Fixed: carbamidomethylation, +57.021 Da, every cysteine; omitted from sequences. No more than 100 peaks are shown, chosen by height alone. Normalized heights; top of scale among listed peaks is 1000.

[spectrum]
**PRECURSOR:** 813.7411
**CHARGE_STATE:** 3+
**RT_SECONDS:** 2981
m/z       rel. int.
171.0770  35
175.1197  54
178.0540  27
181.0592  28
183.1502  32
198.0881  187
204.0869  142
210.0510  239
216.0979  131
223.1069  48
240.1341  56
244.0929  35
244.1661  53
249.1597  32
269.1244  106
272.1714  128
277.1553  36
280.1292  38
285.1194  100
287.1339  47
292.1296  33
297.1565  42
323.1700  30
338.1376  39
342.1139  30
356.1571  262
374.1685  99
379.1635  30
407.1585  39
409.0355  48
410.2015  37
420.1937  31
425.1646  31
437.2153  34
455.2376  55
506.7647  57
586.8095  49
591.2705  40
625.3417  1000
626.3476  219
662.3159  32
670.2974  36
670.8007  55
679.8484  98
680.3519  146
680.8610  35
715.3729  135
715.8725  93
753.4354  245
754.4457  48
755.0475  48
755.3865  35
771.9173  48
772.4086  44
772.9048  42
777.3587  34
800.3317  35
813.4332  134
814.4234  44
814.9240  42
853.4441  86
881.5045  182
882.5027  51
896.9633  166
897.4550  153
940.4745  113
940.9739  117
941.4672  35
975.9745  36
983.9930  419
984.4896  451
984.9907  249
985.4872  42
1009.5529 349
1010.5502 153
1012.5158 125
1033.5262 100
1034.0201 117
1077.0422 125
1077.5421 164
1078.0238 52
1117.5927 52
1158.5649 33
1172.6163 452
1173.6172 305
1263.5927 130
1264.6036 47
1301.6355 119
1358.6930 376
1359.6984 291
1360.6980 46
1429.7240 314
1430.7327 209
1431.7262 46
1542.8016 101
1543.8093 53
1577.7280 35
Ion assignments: 175.1197 y1 | 272.1714 y2 | 625.3417 y6 | 753.4354 y7 | 881.5045 y8 | 1009.5529 y9 | 1172.6163 y10 | 586.8095 y10²⁺ | 1358.6930 y11 | 679.8484 y11²⁺ | 1429.7240 y12 | 715.3729 y12²⁺ | 1542.8016 y13 | 771.9173 y13²⁺ | 853.4441 y14²⁺ | 896.9633 y15²⁺ | 940.4745 y16²⁺ | 983.9930 y17²⁺ | 1033.5262 y18²⁺ | 1077.0422 y19²⁺ | 287.1339 b3 | 374.1685 b4 | 269.1244 b3-H2O | 356.1571 b4-H2O | 975.9745 b18-H2O²⁺ | 198.0881 int(SQ-H2O) | 216.0979 int(SQ) | 249.1597 int(YL-CO) | 277.1553 int(YL) | 292.1296 int(YQ) | 297.1565 int(QAP) | 425.1646 int(SSSY) | 626.3476 y6 13C | 680.3519 y11²⁺ 13C | 715.8725 y12²⁺ 13C | 754.4457 y7 13C | 882.5027 y8 13C | 940.9739 y16²⁺ 13C | 941.4672 y16²⁺ 13C2 | 984.4896 y17²⁺ 13C | 984.9907 y17²⁺ 13C2 | 985.4872 y17²⁺ 13C3 | 1010.5502 y9 13C | 1034.0201 y18²⁺ 13C | 1077.5421 y19²⁺ 13C | 1173.6172 y10 13C | 1359.6984 y11 13C | 1360.6980 y11 13C2 | 1430.7327 y12 13C | 1431.7262 y12 13C2 | 1543.8093 y13 13C
Candidate peptides:
1. ASQSVSSSYLAWYQQKPGQAPR | 99%
Modifications: none; Elemental formula: C108H163N31O34; Matched intensity: 76%; Bond coverage: 16 of 21; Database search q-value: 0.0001; From protein: Immunoglobulin kappa variable 3-20 (IGKV3-20, P01619); Residues: 45-66; Order not shown by the fragments: A1-Q3, P17-A20

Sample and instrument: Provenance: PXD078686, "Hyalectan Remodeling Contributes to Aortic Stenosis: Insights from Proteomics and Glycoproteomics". Biological source: Homo sapiens. Human aortic valve leaflets from heart transplant donors (controls) and from patients with calcific aortic valve disease, the latter split into noncalcified and calcified regions, were profiled by extracellular matrix proteomics to study hyalectan remodelling. This dataset holds the guanidine hydrochloride (core matrisome) extracts. Sample conditions: material: aortic valve leaflet; extract: 4 M guanidine hydrochloride extract (core matrisome), deglycosylated. Protein cleavage by trypsin. These are HCD spectra acquired on Q Exactive HF.